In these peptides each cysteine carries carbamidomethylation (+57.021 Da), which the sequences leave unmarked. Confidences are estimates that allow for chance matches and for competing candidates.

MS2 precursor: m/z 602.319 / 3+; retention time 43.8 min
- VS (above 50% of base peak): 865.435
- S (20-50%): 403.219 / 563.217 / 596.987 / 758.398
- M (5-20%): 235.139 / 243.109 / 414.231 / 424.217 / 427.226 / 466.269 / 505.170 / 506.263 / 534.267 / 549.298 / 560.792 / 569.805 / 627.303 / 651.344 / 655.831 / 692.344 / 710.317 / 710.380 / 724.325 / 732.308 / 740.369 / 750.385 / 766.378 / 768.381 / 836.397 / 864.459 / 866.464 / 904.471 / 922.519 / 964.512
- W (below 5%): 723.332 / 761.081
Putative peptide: IGTPVGSQTVVDANGYVK [highly likely]
Calculated monoisotopic mass: 1803.9367 Da
Cleavages seen: 5 of 17
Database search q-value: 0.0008
From protein: Starch-binding associating with outer membrane (SAMN05444388_102377, A0A1M5J402)
Taxon: Flavobacterium johnsoniae
Stretches of unproven order: I1-T9, A13-N14, G15-K18
Labelled peaks: 466.27: y4, 651.34: y6, 766.38: y7, 865.44: y8, 964.51: y9, 424.22: y8-H2O(2+), 758.40: y15-H2O(2+), 243.11: internal ANG

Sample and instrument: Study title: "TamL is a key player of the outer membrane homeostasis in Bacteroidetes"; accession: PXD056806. The specimen is from Flavobacterium johnsoniae. Proteins were proteolysed with trypsin. Data were collected on timsTOF Pro.